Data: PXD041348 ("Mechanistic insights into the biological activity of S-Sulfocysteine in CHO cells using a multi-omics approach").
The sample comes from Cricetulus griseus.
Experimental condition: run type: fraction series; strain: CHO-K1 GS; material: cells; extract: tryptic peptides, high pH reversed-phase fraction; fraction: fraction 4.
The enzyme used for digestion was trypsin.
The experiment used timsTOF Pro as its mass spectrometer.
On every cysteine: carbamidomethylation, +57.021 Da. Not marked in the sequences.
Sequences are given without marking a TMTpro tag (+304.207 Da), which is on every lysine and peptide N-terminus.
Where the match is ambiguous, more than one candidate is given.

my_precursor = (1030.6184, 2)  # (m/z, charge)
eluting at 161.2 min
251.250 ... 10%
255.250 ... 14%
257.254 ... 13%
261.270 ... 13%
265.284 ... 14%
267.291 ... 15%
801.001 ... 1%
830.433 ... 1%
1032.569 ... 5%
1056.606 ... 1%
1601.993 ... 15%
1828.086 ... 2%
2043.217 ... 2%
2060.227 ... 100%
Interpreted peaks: b4 (830.433), b6 (1056.606), b8 (1601.993), b10 (1828.086), p (2060.227)
Match: TYFNILIKPETL (90%)
Modified residues: only the fixed ones | Calculated mass: 2059.2215 Da | Precursor mass error: +0.4 ppm | Backbone bonds with an ion: 4 of 11 | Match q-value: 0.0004 | Precursor neutral mass: 2059.222 Da | Stretches of unproven order: T1-N4, I7-K8, P9-E10, T11-L12